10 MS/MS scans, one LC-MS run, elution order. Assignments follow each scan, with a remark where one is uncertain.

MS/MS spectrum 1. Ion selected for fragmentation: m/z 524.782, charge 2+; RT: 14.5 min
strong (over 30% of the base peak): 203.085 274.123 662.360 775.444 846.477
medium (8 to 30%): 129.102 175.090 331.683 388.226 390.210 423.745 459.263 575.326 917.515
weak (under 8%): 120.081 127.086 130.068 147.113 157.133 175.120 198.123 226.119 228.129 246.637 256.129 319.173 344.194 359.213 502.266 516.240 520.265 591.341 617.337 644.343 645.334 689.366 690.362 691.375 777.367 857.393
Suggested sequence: MAAISK[+57.0215]ASGR
Confidence in the match: very likely, 90%
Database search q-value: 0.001
Peak assignments:
- 175.090: a2+
- 175.120: y1+
- 203.085: b2+
- 274.123: b3+
- 319.173: y3+
- 331.683: y6++
- 344.194: internal-SK[+57.0215]A
- 388.226: y7++
- 390.210: y4+
- 423.745: y8++
- 459.263: y9++
- 575.326: y5+
- 644.343: y6-H2O+
- 645.334: y6-NH3+
- 662.360: y6+
- 775.444: y7+
- 846.477: y8+
- 917.515: y9+

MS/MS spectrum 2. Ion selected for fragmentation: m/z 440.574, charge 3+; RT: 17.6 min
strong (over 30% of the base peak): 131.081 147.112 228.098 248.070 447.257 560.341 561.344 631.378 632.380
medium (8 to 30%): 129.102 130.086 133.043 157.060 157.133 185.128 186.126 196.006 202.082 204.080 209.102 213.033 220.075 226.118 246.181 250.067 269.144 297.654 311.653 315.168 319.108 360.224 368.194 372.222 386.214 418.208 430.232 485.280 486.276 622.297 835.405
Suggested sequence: AHSST[-18.0106]VGVNLPQK
Confidence in the match: long shot, 15%
Not ruled out: AHSS[-18.0106]TVGVNLPQK (long shot, 10%); AHS[-18.0106]STVGVNLPQK (long shot, 10%); another sequence or form (likely, 65%)
Localization is not certain.
Peak assignments (first sequence):
- 129.102: y1-H2O+
- 130.086: y1-NH3+
- 147.112: y1+
- 209.102: b2+
- 311.653: b7++
- 372.222: y3+
- 418.208: b9++
- 622.297: b7+
- 835.405: b9+

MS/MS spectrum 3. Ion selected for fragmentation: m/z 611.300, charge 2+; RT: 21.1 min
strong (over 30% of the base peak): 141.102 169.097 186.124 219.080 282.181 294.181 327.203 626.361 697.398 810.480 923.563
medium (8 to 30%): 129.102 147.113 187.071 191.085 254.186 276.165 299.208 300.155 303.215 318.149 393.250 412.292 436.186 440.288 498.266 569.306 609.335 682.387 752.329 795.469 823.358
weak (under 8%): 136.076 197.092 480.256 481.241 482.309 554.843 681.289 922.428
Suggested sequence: GELVAASSAC[+57.0215]EK
Confidence in the match: very likely, 90%
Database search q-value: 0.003
Peak assignments:
- 129.102: y1-H2O+
- 147.113: y1+
- 187.071: b2+
- 300.155: b3+
- 436.186: y3+
- 681.289: y6+
- 752.329: y7+
- 823.358: y8+
- 922.428: y9+

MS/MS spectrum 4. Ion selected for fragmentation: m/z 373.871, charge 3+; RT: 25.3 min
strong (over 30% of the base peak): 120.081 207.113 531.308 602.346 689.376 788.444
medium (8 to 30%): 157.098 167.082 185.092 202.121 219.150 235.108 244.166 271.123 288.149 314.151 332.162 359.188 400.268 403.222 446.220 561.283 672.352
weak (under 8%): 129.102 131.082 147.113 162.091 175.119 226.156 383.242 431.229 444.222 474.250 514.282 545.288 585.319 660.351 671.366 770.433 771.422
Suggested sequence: PSFVSAMRPK
Confidence in the match: near certain, 99%
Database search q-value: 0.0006
Peak assignments:
- 120.081: immonium F
- 129.102: y1-H2O+
- 147.113: y1+
- 157.098: a2+
- 167.082: b2-H2O+
- 185.092: b2+
- 207.113: internal-SF-CO
- 226.156: y2-H2O+
- 235.108: internal-SF
- 244.166: y2+
- 288.149: internal-MR
- 314.151: b3-H2O+
- 332.162: b3+
- 359.188: internal-AMR
- 383.242: y3-NH3+
- 400.268: y3+
- 431.229: b4+
- 446.220: internal-SAMR
- 514.282: y4-NH3+
- 531.308: y4+
- 585.319: y5-NH3+
- 602.346: y5+
- 671.366: y6-H2O+
- 672.352: y6-NH3+
- 689.376: y6+
- 770.433: y7-H2O+
- 771.422: y7-NH3+
- 788.444: y7+

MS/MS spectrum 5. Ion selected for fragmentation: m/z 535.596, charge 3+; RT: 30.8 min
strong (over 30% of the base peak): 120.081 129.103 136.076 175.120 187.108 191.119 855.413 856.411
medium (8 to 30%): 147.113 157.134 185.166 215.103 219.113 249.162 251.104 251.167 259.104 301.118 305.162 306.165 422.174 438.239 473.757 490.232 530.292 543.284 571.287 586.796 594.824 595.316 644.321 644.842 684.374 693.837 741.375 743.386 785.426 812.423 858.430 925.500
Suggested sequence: AFVDSC[+57.0215]LQLH[+57.0215]ETK
Confidence in the match: toss-up, 60%
Not ruled out: AFVDSC[+57.0215]LQLHE[+57.0215]TK (long shot, 10%); another sequence or form (long shot, 30%)
Localization is not certain.
Peak assignments (first sequence):
- 120.081: immonium F
- 129.103: y1-H2O+
- 147.113: y1+
- 191.119: a2+
- 219.113: b2+
- 543.284: y8++
- 571.287: y4+
- 586.796: y9++
- 684.374: y5+
- 693.837: y11++
- 812.423: y6+
- 925.500: y7+

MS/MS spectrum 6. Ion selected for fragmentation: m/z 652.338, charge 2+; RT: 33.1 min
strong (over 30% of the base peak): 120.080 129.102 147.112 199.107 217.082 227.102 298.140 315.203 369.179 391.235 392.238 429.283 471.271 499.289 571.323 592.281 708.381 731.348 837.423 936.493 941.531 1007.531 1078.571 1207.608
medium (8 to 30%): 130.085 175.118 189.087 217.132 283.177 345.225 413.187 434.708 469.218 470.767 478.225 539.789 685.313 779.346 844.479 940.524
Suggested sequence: SEFPWEVPK[+57.0215]K
Confidence in the match: toss-up, 40%
Not ruled out: another sequence or form (toss-up, 60%)
Peak assignments:
- 120.080: immonium F
- 129.102: y1-H2O+
- 130.085: y1-NH3+
- 147.112: y1+
- 189.087: a2+
- 217.082: b2+
- 315.203: y2-NH3+
- 429.283: y3+
- 470.767: y7++
- 940.524: y7+

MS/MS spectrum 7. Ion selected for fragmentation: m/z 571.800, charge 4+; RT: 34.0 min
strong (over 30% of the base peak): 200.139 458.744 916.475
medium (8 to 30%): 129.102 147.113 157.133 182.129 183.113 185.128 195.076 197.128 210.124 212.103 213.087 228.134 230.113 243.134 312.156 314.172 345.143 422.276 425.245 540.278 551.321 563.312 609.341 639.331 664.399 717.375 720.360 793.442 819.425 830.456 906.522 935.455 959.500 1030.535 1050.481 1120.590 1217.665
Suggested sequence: TQDPAK[+57.0215]APNSPDVLEIEFKK
Confidence in the match: long shot, 35%
Not ruled out: another sequence or form (likely, 65%)
Peak assignments:
- 129.102: y1-H2O+
- 147.113: y1+
- 212.103: b2-H2O+
- 213.087: b2-NH3+
- 230.113: b2+
- 312.156: internal-PDV
- 345.143: b3+
- 422.276: y3+
- 551.321: y4+
- 609.341: y10++
- 664.399: y5+
- 793.442: y6+
- 906.522: y7+
- 1050.481: b10-NH3+
- 1217.665: y10+

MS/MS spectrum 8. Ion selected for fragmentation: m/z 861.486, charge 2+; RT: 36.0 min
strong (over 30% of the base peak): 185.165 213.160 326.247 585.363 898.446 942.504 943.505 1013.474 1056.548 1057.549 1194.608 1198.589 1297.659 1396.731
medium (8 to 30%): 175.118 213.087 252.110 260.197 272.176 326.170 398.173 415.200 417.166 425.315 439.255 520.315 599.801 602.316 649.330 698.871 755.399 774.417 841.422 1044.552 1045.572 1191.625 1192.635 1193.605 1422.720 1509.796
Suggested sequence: VIIVVK[+57.0215]DGPGFYTTR
Confidence in the match: likely, 75%
Not ruled out: another sequence or form (long shot, 25%)
Peak assignments:
- 175.118: y1+
- 185.165: a2+
- 213.160: b2+
- 326.247: b3+
- 425.315: b4+
- 599.801: y10++
- 649.330: y11++
- 698.871: y12++
- 755.399: y13++
- 774.417: b14++
- 841.422: y7+
- 898.446: y8+
- 1013.474: y9+
- 1198.589: y10+
- 1297.659: y11+
- 1396.731: y12+
- 1509.796: y13+

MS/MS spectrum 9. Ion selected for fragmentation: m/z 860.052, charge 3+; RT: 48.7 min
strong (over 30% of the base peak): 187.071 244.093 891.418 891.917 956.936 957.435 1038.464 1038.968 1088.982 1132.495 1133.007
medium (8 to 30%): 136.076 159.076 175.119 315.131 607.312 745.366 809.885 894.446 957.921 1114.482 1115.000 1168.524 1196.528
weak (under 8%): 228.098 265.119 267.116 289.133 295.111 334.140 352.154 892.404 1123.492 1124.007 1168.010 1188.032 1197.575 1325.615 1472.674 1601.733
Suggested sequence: DAGASTYMYEFEYRPSFVSAMR
Confidence in the match: near certain, 99%
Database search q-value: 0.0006
Peak assignments:
- 136.076: immonium Y
- 159.076: a2+
- 175.119: y1+
- 187.071: b2+
- 244.093: b3+
- 265.119: internal-TY
- 267.116: internal-YM-CO
- 289.133: y2-NH3+
- 295.111: internal-YM
- 315.131: b4+
- 607.312: y10++
- 745.366: y12++
- 809.885: y13++
- 891.418: y14++
- 891.917: y14++ isotope
- 894.446: y8+
- 956.936: y15++
- 957.435: y15++ isotope
- 1038.464: y16++
- 1038.968: y16++ isotope
- 1088.982: y17++
- 1123.492: y18-H2O++
- 1124.007: y18-NH3++
- 1132.495: y18++
- 1168.010: y19++
- 1188.032: y20-NH3++
- 1196.528: y20++
- 1325.615: y11-NH3+
- 1472.674: y12-NH3+
- 1601.733: y13-NH3+

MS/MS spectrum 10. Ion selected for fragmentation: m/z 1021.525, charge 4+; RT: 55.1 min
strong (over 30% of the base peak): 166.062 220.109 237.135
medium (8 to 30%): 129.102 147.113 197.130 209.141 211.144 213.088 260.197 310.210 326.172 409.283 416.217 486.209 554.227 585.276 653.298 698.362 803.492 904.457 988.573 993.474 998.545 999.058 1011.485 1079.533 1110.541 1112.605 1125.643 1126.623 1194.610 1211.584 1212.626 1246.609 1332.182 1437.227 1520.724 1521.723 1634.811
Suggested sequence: VHPDLC[+57.0215]VIWVDAHTDINTPLTTSSGNLHGQPVSFLLK via the M+1 peak
Confidence in the match: toss-up, 55%
Not ruled out: another sequence or form (toss-up, 45%)
Peak assignments:
- 129.102: y1-H2O+
- 147.113: y1+
- 209.141: a2+
- 237.135: b2+
- 260.197: y2+
- 326.172: internal-PDL
- 803.492: y7+
- 988.573: y9+
- 993.474: b17++
- 998.545: y19++
- 1125.643: y10+

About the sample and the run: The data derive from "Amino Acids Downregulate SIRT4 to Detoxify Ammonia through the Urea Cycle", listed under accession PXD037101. The sample was taken from Mus musculus. The study asks how amino acids regulate ammonia removal and shows that SIRT4 removes lysine carbamylation from ornithine transcarbamylase (OTC K307) to inactivate it. These two runs are carbamyl-lysine-enriched peptide analyses of mouse liver, used to screen for carbamylated proteins. The peptides come from proteins digested with trypsin. Setup: Orbitrap Fusion Lumos, HCD.